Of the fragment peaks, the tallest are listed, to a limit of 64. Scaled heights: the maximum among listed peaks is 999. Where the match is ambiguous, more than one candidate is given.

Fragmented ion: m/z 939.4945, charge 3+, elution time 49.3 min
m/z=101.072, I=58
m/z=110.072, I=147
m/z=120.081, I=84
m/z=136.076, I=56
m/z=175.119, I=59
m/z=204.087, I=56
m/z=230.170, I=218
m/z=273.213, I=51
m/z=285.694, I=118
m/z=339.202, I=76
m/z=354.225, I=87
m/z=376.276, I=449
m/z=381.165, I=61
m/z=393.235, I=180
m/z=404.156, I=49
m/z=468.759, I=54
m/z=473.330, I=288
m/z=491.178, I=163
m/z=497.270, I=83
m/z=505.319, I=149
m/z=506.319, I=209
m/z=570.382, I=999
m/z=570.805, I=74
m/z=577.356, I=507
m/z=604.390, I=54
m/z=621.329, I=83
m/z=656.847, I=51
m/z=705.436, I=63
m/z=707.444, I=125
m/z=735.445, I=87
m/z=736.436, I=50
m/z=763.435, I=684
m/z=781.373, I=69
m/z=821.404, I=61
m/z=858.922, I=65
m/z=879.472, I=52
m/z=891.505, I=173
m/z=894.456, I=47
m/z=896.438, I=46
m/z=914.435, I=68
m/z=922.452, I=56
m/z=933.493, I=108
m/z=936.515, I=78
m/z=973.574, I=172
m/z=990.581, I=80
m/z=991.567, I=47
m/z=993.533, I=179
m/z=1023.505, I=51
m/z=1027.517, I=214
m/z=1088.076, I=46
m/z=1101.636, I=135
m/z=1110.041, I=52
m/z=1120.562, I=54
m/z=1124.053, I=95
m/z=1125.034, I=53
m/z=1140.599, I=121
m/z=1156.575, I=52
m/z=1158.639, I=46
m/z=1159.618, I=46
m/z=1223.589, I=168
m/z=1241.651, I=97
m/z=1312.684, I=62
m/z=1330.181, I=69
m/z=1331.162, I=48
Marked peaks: y1 = 376.276; y2 = 473.330; y3 = 570.382; y3(2+) = 285.694; y4 = 707.444; y4(2+) = 354.225; y7 = 936.515; y7(2+) = 468.759; y8 = 993.533; y8(2+) = 497.270; y9 = 1140.599; y9(2+) = 570.805; y10 = 1241.651; y10(2+) = 621.329; y11 = 1312.684; y11(2+) = 656.847; y15(2+) = 922.452; y17(2+) = 1027.517; y18(2+) = 1120.562; b1 = 393.235; b2 = 506.319; b3 = 577.356; b4 = 763.435; b6 = 973.574; b7 = 1101.636; b18(2+) = 1124.053; y13-NH3(2+) = 821.404; a4 = 735.445; prec-H2O(3+) = 933.493; internal-PLQ = 339.202; internal-QGW[Dioxidation] = 404.156; immonium Q = 101.072; immonium H = 110.072; immonium F = 120.081; immonium Y = 136.076; intact tag = 230.170
Proposed sequence: [TMT6plex]-YIAWPLQGW[Dioxidation]QATFGGGDHPPK[TMT6plex] (confidence 0.85)
Mods: a TMT 6/10/11-plex tag on the N-terminus, dioxidation on W9 and a TMT 6/10/11-plex tag on K21
Formula: C127[13C]8H192N30[15N]2O34
Calculated monoisotopic mass: 2815.4488 Da
Error: +4.6 ppm
Cleavages seen: 15 of 20
Measured neutral mass: 2815.462 Da

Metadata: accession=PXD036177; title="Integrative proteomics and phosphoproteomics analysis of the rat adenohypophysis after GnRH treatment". Organism of origin: Rattus norvegicus. Sample details: material: adenohypophysis; multiplexed conditions: negative control and GnRH (gonadorelin) treated. Protease for the digest: trypsin. Instrument used: Q Exactive HF. Fragmentation used: HCD.